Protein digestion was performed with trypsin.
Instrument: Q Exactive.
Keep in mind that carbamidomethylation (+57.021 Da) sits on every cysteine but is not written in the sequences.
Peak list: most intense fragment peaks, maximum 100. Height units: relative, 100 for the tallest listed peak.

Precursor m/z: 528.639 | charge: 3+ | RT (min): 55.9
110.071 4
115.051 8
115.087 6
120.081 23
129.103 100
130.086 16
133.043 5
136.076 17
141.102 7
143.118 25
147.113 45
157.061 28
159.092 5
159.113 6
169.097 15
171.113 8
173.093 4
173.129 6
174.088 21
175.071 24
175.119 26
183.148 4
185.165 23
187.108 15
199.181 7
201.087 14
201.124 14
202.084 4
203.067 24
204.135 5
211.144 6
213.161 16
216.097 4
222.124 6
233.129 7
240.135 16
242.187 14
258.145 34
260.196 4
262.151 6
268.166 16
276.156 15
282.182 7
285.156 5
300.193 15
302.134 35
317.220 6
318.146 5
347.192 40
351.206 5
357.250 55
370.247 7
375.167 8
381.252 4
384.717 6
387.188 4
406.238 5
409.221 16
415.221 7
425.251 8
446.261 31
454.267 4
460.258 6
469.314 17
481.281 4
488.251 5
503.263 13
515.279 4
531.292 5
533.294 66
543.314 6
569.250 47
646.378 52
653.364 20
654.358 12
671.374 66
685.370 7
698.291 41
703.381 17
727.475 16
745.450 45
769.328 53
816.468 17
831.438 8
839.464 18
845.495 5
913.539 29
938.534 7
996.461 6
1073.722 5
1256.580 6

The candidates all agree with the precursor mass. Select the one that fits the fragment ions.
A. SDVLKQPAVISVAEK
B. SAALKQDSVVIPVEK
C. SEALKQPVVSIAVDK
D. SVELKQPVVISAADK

A, that is, SDVLKQPAVISVAEK.

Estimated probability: 99%
Labelled peaks: 147.11 = y1 | 276.16 = y2 | 347.19 = y3 | 446.26 = y4 | 533.29 = y5 | 646.38 = y6 | 745.45 = y7 | 913.54 = y9 | 203.07 = b2 | 302.13 = b3 | 415.22 = b4 | 543.31 = b5 | 671.37 = b6 | 384.72 = b7^2+ | 839.46 = b8 | 938.53 = b9 | 129.10 = y1-H2O | 130.09 = y1-NH3 | 258.15 = y2-H2O | 515.28 = y5-H2O | 653.36 = b6-H2O | 175.07 = a2 | 141.10 = int. PA-CO | 143.12 = int. AV-CO | 159.11 = int. SV-CO | 169.10 = int. PA | 171.11 = int. AV | 173.09 = int. AE-CO | 185.17 = int. VL-CO | 187.11 = int. SV | 201.09 = int. AE | 213.16 = int. VL | 242.19 = int. LK | 268.17 = int. PAV | 282.18 = int. VIS-H2O | 300.19 = int. VIS | 370.25 = int. LKQ | 381.25 = int. PAVI | 387.19 = int. SVAE | 425.25 = int. KQPA | 469.31 = int. VLKQ
Likely also present: LSKPYGGIAECFSR, charge 3, m/z 528.93; its peaks: 175.12 = y1 | 201.12 = b2 | 262.15 = y2 | 409.22 = y3 | 569.25 = y4 | 698.29 = y5 | 703.38 = b7 | 769.33 = y6 | 816.47 = b8 | 996.46 = y9 | 1256.58 = y11